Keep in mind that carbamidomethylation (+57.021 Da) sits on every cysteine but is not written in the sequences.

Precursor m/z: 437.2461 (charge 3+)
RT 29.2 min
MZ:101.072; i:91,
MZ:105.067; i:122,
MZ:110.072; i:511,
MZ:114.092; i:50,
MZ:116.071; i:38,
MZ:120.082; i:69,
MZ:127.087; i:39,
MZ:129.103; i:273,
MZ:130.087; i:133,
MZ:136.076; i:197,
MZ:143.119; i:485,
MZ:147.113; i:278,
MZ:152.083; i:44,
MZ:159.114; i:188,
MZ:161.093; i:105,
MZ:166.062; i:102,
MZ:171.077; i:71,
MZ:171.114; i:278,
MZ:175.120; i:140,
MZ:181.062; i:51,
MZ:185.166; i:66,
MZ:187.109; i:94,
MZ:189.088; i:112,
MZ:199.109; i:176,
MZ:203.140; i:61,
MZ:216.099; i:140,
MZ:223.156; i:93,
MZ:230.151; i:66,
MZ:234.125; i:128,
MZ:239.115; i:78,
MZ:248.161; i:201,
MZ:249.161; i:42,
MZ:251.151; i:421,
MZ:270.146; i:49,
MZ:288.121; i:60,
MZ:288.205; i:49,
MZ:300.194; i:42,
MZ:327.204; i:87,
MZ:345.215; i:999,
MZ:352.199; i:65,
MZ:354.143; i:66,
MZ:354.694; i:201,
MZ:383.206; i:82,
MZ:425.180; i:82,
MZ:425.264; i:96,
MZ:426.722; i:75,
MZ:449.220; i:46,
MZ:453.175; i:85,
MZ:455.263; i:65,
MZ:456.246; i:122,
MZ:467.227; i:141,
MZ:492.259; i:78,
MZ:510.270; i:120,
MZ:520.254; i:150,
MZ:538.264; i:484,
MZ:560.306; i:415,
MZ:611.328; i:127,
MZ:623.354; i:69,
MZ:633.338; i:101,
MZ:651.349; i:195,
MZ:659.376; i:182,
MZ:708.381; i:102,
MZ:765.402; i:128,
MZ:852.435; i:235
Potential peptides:
#1 LHTDALVSQPTK 99%
Molecular formula: C57H96N16O19
Calculated mass: 1308.7038 Da
Cleavages seen: 9 of 11
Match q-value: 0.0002
Taxon: Equus caballus
Precursor neutral mass: 1308.716 Da
Order not fixed by the main ion series: L1-H2, S8-Q9
What each peak is:
147.113	y1+
248.161	y2+
345.215	y3+
560.306	y5+
659.376	y6+
251.151	b2+
352.199	b3+
467.227	b4+
538.264	b5+
651.349	b6+
129.103	y1-H2O+
130.087	y1-NH3+
230.151	y2-H2O+
116.071	y2-NH3++
327.204	y3-H2O+
455.263	y4-H2O+
456.246	y4-NH3+
449.220	b4-H2O+
520.254	b5-H2O+
633.338	b6-H2O+
223.156	a2+
510.270	a5+
623.354	a6+
159.114	int VS-CO
171.114	int PT-CO
187.109	int VS
199.109	int PT
216.099	int SQ
239.115	int HT
288.121	int TDA
300.194	int LVS
354.143	int HTD
425.180	int HTDA
101.072	imm(Q)
110.072	imm(H)

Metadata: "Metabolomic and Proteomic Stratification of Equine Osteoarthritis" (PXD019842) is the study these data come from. The sample analysed here came from Equus caballus. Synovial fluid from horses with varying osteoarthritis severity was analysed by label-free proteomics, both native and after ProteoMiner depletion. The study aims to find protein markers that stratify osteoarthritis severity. Conditions of this sample: material: synovial fluid; extract: ProteoMiner depleted. The proteins were cleaved with trypsin. MS instrument: Q Exactive.